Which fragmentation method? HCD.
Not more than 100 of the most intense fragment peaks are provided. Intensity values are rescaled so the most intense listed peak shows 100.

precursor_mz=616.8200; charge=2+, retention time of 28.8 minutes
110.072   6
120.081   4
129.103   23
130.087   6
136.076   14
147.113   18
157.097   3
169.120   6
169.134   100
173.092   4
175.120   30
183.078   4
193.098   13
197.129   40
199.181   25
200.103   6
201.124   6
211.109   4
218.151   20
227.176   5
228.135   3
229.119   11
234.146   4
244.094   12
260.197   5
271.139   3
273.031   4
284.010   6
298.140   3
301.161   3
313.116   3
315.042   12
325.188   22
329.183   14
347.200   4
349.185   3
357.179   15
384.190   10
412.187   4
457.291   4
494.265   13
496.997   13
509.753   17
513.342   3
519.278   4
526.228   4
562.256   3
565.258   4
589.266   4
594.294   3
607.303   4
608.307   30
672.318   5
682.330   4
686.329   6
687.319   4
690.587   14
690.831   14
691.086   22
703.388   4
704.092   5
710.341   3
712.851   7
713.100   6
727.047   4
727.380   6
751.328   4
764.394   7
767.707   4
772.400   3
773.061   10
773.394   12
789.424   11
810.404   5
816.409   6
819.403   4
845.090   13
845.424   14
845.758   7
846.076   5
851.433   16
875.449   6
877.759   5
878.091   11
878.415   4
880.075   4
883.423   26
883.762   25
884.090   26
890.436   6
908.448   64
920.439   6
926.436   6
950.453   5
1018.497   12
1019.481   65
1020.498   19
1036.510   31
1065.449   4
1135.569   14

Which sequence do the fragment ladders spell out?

Taking the precursor at m/z 616.8200 with its charge of 2+, we get a neutral mass of 1231.625 Da.

y ladder, read from the C-terminal end, beginning with water plus a proton (19.018):
y1 147.113: +128.095 = K
y2 218.151: +71.038 = A
y4 494.265: +276.114 = possibly E + F
y5 608.307: +114.042 = N
y? 764.394: +156.087 = possibly R, or G + V
y? 851.433: +87.039 = S
y? 908.448: +57.015 = G
y? 1036.510: +128.062 = Q
y? 1135.569: +99.059 = V
Intact peptide (MH+) less the final y ion: 97.06 = P

From a start of one proton (1.007), the b ions read from the N-terminal end:
b2 197.129: +196.122 = possibly P + V
b3 325.188: +128.059 = Q

These steps get as far as PVQGS<156.087>N<276.114>AK, leaving the gaps open.

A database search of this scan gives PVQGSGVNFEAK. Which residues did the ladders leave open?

156.087 = GV (calculated 156.090)
276.114 = FE (calculated 276.111)
The whole peptide comes to 1231.620 Da, against 1231.625 measured.

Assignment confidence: 0.99
Fragment ions: a2 = 169.13, y10-NH3 = 1019.48, y9 = 908.45, b2 = 197.13, y10 = 1036.51, y5 = 608.31, y1-H2O = 129.10, b3 = 325.19, y2 = 218.15, y1 = 147.11, y10-H2O++ = 509.75, y8 = 851.43, y3-H2O = 329.18, y11 = 1135.57, y4 = 494.27, y10-H2O = 1018.50, y7 = 764.39, y1-NH3 = 130.09, y9-H2O = 890.44, y2-NH3 = 201.12, immonium F = 120.08, internal-GV = 157.10, internal-VQ = 228.14, internal-GVN = 271.14